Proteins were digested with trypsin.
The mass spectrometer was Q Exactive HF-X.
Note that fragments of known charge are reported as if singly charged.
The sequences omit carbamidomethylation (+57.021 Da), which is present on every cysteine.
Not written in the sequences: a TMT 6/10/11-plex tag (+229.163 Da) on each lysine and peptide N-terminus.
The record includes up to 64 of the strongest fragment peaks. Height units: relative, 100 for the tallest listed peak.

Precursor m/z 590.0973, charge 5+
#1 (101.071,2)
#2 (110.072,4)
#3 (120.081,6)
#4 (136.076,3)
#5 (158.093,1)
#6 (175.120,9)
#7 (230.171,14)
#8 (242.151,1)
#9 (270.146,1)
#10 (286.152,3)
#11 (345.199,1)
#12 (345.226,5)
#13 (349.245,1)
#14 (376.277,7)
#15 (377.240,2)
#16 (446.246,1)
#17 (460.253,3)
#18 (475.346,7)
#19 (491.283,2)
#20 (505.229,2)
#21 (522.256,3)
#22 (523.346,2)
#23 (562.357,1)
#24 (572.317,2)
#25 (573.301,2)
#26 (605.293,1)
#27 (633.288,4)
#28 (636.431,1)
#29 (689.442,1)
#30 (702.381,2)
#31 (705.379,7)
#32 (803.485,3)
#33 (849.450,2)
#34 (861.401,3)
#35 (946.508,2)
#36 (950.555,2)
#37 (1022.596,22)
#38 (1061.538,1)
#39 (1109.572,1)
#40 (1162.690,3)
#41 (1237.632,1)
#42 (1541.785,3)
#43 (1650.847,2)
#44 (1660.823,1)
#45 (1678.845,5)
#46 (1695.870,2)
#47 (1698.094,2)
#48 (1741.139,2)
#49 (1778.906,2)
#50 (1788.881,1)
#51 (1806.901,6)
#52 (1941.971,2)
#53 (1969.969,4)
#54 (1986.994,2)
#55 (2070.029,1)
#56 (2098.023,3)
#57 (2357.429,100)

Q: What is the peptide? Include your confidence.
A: DCQLN(+0.98)AHKDHQYQFLEDAVR
Estimated probability: 95%
Other contenders: nothing close

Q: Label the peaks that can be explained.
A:
Imm-Q	101.071
Imm-H	110.072
Imm-F	120.081
Imm-Y	136.076
y1-NH3	158.093
y1	175.120
whole tag	230.171
b1	345.199
y3	345.226
y4	460.253
b2	505.229
a3	605.293
b3	633.288
y6	702.381
y7	849.450
b5	861.401
b9	1541.785
a10	1650.847
b10-H2O	1660.823
b10	1678.845
a11	1778.906
b11-H2O	1788.881
b11	1806.901
a12	1941.971
b12	1969.969
a13	2070.029
b13	2098.023

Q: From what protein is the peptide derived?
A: Transcription intermediary factor 1-beta (TRIM28, Q13263), residues 231 to 250.

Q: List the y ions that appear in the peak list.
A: y1, y3, y4, y6 and y7.